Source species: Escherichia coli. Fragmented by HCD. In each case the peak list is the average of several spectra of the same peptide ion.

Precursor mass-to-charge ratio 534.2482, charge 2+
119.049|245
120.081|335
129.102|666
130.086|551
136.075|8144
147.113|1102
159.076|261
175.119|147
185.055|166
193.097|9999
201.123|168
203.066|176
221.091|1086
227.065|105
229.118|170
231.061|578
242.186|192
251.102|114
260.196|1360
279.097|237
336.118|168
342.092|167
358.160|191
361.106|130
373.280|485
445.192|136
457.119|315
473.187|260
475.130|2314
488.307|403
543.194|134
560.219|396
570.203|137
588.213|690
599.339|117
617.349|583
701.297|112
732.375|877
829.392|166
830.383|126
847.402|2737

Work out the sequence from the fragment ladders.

A neutral mass of 1066.482 Da follows from the precursor at m/z 534.2482 with charge 2+.

y ladder, read from the C-terminal end, beginning with water plus a proton (19.018):
y1 147.113: +128.095 = K
y2 260.196: +113.083 = L/I
y3 373.280: +113.084 = L/I
y4 488.307: +115.027 = D
y5 617.349: +129.042 = E
y6 732.375: +115.026 = D
y7 847.402: +115.027 = D
From the last y ion to the intact peptide (MH+): 220.09 = possibly G + Y

b ladder, read from the N-terminal end, beginning with a proton (1.007):
b2 221.091: +220.084 = possibly G + Y
b3 336.118: +115.027 = D

Reading, N- to C-terminus: {220.084}DDEDLLK (unresolved stretches are given as masses). Each L may be isoleucine.

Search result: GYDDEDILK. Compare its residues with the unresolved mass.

- GY: calculated 220.085, observed 220.084
The peptide's calculated mass is 1066.482 Da.

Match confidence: near certain, 99%
What each peak is: 147.113 (y1) | 260.196 (y2) | 373.280 (y3) | 488.307 (y4) | 617.349 (y5) | 732.375 (y6) | 847.402 (y7) | 221.091 (b2) | 336.118 (b3) | 129.102 (y1-18) | 130.086 (y1-17) | 242.186 (y2-18) | 599.339 (y5-18) | 829.392 (y7-18) | 830.383 (y7-17) | 193.097 (a2) | 201.123 (int DI-28) | 203.066 (int DD-28) | 229.118 (int DI) | 231.061 (int DD) | 251.102 (int YD-28) | 279.097 (int YD) | 358.160 (int EDI) | 473.187 (int DEDI) | 475.130 (int DDED) | 136.075 (imm. Y)